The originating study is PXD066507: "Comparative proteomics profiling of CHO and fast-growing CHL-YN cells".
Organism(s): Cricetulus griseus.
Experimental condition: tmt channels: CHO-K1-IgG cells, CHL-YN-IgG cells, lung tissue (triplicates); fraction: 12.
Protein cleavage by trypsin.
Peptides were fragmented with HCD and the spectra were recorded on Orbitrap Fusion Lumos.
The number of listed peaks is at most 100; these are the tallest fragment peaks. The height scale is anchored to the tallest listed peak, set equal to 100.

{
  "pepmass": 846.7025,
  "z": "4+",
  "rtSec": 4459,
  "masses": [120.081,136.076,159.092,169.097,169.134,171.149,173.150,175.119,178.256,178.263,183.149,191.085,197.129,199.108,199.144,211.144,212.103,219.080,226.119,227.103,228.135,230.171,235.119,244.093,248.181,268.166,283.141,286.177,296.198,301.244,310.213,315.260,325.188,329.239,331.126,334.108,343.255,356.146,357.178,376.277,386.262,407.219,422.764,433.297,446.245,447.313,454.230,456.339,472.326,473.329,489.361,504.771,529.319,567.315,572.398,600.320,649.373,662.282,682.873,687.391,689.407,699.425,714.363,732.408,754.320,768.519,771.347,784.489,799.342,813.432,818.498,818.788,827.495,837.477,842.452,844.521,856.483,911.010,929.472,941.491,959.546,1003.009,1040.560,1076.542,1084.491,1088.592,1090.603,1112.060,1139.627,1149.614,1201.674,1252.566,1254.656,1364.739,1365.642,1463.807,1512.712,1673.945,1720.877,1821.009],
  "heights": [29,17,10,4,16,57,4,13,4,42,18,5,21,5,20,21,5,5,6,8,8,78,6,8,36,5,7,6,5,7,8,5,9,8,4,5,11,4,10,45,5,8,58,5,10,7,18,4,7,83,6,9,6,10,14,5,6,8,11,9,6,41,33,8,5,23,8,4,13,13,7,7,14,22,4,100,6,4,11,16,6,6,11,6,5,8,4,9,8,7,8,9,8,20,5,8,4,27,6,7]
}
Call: VVSMDTNLHPLNELFPLVYIEDPK[TMT6plex]TNR (fairly confident, 90%)
Calculated mass: 3382.7798 Da | Error: +0.3 ppm | Matched intensity: 43% | From protein: Murinoglobulin-1-like isoform X2 (LOC100772039, A0A9J7H742) | Residues: 153-179 | Species: Cricetulus griseus | Order not fixed by the main ion series: M4-L14, P16-L17, P23-N26
Assignments: 175.119 y(1), 844.521 y(5), 422.764 y(5)^2+, 959.546 y(6), 1088.592 y(7), 1201.674 y(8), 1364.739 y(9), 682.873 y(9)^2+, 1463.807 y(10), 732.408 y(10)^2+, 1673.945 y(12), 837.477 y(12)^2+, 1821.009 y(13), 911.010 y(13)^2+, 199.144 b(2), 286.177 b(3), 827.495 y(5)-NH3, 268.166 b(3)-H2O, 171.149 a(2), 842.452 prec-NH3^4+, 310.213 int(PLV), 325.188 int(PLN), 331.126 int(DTN), 334.108 int(SMD), 357.178 int(LNE), 454.230 int(PLNE), 567.315 int(PLNEL), 120.081 imm. F, 136.076 imm. Y, 230.171 tag ion